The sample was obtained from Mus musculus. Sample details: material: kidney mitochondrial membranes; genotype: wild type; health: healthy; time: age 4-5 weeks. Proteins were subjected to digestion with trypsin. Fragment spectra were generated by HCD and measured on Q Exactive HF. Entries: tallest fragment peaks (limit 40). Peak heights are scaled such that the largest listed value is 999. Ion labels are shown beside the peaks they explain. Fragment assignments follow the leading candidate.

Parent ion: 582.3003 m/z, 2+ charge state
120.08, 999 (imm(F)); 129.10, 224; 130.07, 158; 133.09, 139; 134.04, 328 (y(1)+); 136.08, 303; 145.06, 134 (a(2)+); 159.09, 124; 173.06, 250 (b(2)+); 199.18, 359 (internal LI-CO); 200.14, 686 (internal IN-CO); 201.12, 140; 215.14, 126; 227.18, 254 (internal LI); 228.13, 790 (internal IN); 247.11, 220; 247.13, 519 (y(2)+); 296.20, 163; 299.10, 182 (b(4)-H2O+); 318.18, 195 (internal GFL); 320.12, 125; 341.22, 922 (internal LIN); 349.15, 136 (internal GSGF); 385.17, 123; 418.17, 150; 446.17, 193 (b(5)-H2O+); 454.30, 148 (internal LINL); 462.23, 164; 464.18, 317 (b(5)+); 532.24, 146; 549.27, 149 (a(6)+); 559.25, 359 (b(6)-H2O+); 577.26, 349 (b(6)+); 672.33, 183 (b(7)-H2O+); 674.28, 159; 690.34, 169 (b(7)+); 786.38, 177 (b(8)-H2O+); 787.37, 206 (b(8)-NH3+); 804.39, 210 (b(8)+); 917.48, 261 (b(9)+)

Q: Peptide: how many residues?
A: It contains 11 residues.

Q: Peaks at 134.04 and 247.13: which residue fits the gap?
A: The difference is 113.09, which corresponds to leucine or isoleucine (L/I), residue mass 113.08.

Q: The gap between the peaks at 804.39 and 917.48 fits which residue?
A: A difference of 113.09 is observed; it matches leucine or isoleucine (L/I), residue mass 113.08.

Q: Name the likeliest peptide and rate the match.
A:
* DGSGFLINLID [high, 99%]

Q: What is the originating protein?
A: Elongation factor 2 (Eef2, P58252), residues 94 to 104.

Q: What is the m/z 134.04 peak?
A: The peak at m/z 134.04 is the ion y(1)+, which here means the last residue (D), charge 1+.

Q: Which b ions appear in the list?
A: b2, b5, b6, b7, b8 and b9.

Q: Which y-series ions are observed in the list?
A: y1 and y2.